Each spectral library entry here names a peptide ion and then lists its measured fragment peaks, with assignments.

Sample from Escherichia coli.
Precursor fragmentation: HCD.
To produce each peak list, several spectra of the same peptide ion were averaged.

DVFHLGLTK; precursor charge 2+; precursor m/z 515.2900
[72.08,35%] immonium V
[74.06,10%] immonium T
[84.04,8%]
[84.08,31%] immonium K-NH3
[86.10,67%] immonium L/I
[88.04,6%] a1
[101.07,9%]
[102.06,14%]
[104.05,12%]
[110.07,35%] immonium H
[120.08,54%] immonium F
[127.09,4%]
[129.07,11%]
[129.10,46%] y1-H2O
[130.09,22%] y1-NH3
[136.08,11%]
[142.09,4%]
[143.12,7%]
[147.11,31%] y1
[157.10,7%]
[157.13,4%]
[166.06,4%]
[169.10,5%]
[173.13,6%]
[175.12,20%]
[185.16,7%]
[187.07,7%]
[187.11,100%] a2
[187.14,7%] int LT-CO
[197.13,4%] int LT-H2O
[200.14,4%]
[201.12,7%] y4-NH3++
[215.10,29%] b2
[215.14,5%] int LT
[230.15,5%] y2-H2O
[235.11,15%]
[244.09,6%]
[248.16,17%] y2
[251.15,7%] int HL
[257.14,5%] int FH-CO
[258.11,5%]
[285.13,15%] int FH
[288.20,8%]
[334.71,20%] y6++
[398.22,6%] int FHL
[401.29,8%]
[408.24,28%] y7++
[418.26,19%] y4
[421.26,5%] int HLGL
[426.20,6%]
[455.24,4%] int FHLG
[471.23,6%] a4
[499.23,12%] b4
[506.79,5%]
[531.35,27%] y5
[557.38,39%]
[568.32,6%]
[612.31,6%] b5
[656.44,8%]
[668.41,24%] y6
[669.33,8%] b6
[771.48,4%]
[782.41,6%] b7
[815.48,27%] y7
Chance of being right: 99%

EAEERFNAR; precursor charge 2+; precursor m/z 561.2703
[84.04,20%] immonium E-H2O
[84.08,13%]
[86.10,11%]
[97.27,11%]
[101.07,5%]
[102.06,34%] a1
[110.07,14%]
[112.09,18%] immonium R-NH3
[114.07,6%]
[116.07,6%]
[129.10,16%]
[130.09,6%]
[147.11,12%]
[155.08,21%]
[158.09,24%] y1-NH3
[173.09,27%] a2
[175.12,75%] y1
[183.08,30%] b2-H2O
[201.09,18%] b2
[229.13,8%] y2-NH3
[241.08,9%]
[246.16,31%] y2
[312.12,9%] b3-H2O
[332.19,33%] y5++
[360.20,14%] y3
[380.16,7%]
[387.70,6%] y6-H2O++
[396.71,77%] y6++
[496.75,37%] y8++
[507.27,34%] y4
[552.27,100%] p-H2O++
[615.27,7%] b5
[646.34,20%] y5-NH3
[775.38,18%] y6-NH3
[876.38,6%] b7
[904.42,11%] y7-NH3
[919.42,9%] a8
[947.42,14%] b8
Chance of being right: 99%